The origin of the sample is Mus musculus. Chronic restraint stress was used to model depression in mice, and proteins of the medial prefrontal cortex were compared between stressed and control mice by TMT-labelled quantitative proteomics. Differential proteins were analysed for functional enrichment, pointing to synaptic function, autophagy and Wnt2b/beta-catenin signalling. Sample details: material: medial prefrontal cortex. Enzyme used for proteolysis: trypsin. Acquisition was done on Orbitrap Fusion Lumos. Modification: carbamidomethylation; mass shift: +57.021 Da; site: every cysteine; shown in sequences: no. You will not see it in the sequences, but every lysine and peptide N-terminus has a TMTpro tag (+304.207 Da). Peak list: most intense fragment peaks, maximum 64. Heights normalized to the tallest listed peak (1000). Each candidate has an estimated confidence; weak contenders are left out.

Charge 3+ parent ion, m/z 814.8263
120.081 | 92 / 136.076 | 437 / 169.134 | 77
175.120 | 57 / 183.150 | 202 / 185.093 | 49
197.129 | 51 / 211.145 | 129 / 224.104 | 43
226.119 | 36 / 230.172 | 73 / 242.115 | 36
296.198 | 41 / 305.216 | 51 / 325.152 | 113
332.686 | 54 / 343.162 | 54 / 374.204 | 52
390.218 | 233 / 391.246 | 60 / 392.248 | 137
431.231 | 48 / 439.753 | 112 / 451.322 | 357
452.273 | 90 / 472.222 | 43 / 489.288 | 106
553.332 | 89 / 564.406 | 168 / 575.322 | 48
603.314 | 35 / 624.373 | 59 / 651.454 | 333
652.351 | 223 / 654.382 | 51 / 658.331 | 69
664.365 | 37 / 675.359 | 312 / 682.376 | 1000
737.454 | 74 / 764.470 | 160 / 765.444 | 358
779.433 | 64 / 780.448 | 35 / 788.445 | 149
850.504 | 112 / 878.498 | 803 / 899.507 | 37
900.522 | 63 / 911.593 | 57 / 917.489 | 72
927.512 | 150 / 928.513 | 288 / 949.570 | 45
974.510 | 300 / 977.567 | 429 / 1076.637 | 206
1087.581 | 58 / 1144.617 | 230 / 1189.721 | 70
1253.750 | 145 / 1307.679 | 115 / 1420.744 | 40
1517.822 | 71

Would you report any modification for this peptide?
No modification to report.

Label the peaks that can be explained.
682.376,b3+
878.498,b5+
977.567,b6+
451.322,y1+
1076.637,b7+
564.406,y2+
1253.750,y9+
850.504,a5+
120.081,immonium F
553.332,b2+
1189.721,b8+
779.433,b4+
911.593,y5+
343.162,int. PSGT
305.216,cleaved tag
654.382,a3+
949.570,a6+
224.104,int. PSG-H2O
296.198,int. PVV
664.365,b3-H2O+
242.115,int. PSG
603.314,int. PSGTFL

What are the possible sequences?
1) FTEPVVVLPSGTFLSLK (confidence 0.99)
Probably co-isolated: SPYLYPLYGLGELPQGFAR (3+, m/z 815.78): y1+ 175.120, y6+ 675.359, y7+ 788.445, y8+ 917.489, b5+ 928.513, y9+ 974.510, y11+ 1144.617, y12+ 1307.679, y14+ 1517.822